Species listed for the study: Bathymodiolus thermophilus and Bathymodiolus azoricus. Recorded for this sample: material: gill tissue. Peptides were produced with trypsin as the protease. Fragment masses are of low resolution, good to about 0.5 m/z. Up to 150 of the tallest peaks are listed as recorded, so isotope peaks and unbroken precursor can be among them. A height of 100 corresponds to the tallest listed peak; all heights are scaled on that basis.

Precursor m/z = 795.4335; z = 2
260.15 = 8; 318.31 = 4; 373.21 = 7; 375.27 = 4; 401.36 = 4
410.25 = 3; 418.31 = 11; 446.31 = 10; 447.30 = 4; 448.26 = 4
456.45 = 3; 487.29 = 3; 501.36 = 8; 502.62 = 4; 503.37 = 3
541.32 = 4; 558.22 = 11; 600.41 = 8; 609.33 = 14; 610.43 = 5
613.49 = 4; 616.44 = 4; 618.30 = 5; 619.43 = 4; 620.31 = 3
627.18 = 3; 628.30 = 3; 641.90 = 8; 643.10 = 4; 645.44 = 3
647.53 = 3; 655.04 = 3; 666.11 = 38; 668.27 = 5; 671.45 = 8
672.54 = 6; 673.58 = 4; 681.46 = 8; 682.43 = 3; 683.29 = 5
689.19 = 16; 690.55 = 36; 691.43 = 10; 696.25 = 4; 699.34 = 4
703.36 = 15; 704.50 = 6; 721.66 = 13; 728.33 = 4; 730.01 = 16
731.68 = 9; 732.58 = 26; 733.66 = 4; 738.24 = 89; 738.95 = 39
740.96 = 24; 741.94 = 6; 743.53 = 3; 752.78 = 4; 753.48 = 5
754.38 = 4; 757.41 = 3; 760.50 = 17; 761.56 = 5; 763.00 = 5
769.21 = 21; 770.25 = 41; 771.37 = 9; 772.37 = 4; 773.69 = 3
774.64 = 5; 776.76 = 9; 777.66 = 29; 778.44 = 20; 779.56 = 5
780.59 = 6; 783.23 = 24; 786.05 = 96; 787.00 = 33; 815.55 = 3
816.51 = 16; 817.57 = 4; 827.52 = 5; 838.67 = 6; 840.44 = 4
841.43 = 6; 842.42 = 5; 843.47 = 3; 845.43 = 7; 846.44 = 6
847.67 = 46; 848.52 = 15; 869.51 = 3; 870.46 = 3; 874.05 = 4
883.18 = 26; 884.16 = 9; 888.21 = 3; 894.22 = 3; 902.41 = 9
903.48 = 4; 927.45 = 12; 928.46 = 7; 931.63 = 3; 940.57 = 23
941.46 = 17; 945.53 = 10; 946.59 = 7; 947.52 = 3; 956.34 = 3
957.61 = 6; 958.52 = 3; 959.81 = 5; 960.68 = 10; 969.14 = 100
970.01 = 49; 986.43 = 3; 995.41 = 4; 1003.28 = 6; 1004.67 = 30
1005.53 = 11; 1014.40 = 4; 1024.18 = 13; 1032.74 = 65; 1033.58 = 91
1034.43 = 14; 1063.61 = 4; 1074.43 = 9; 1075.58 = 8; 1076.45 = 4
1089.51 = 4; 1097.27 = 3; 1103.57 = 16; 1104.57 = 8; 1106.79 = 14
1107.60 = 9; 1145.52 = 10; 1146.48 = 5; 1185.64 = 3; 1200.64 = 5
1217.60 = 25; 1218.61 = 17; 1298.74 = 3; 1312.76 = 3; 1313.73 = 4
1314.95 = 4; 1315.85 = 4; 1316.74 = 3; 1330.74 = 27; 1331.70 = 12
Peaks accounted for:
501.36 y4
616.44 y5
703.36 y6
816.51 y7
945.53 y8
1032.74 y9
1103.57 y10
1217.60 y11
609.33 y11^2
1330.74 y12
666.11 y12^2
730.01 y13^2
260.15 b2
373.21 b3
487.29 b4
558.22 b5
1089.51 b10
927.45 y8-18
1200.64 y11-17
1312.76 y12-18
1313.73 y12-17
541.32 b5-17
627.18 b6-18
956.34 b9-18
786.05 parent-18^2
704.50 y6 isotope
817.57 y7 isotope
946.59 y8 isotope
1104.57 y10 isotope
1218.61 y11 isotope
1331.70 y12 isotope
Suggested sequence: MQLNASEISDLIKK
Est. probability: 99%
PTMs: none
Share of listed intensity explained: 26%
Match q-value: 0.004
Precursor neutral mass: 1588.852 Da